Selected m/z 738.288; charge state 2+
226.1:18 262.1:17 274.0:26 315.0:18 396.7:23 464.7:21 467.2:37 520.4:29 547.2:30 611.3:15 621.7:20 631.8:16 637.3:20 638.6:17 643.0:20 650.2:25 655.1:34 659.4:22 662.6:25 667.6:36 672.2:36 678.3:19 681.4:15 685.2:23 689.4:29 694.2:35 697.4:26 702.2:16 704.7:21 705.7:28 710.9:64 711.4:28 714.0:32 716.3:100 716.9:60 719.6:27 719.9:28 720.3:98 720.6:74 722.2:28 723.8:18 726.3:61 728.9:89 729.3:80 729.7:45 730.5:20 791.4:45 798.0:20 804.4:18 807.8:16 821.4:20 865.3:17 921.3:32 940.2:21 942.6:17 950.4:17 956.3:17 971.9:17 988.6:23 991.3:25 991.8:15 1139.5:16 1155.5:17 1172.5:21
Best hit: ASSDGEMEAMYER
Estimated probability: 90%
Modifications: none | Bond coverage: 5 of 12 | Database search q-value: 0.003 | Protein: Uncharacterized protein (AB1Y20_014371, A0AB34IFM1) | Protein positions: 153-165 | Residues whose order the peaks leave open: A1-S2, S3-E6, E8-M10, E12-R13
What each peak is: 467.2 is y3, 659.4 is y11²⁺, 547.2 is b6, 678.3 is b7, 1172.5 is b11, 991.3 is b10-H2O, 728.9 is precursor-H2O²⁺

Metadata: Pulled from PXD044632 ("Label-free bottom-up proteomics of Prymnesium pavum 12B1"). The sample comes from Prymnesium parvum. Conditions of this sample: strain: 12B1; material: lyophilized cell pellet; extract: tryptic peptides (urea/SDS lysate). Digested with trypsin. Spectra were recorded on Orbitrap Fusion using CID fragmentation. The fragment scans are low resolution (about ±0.5 m/z).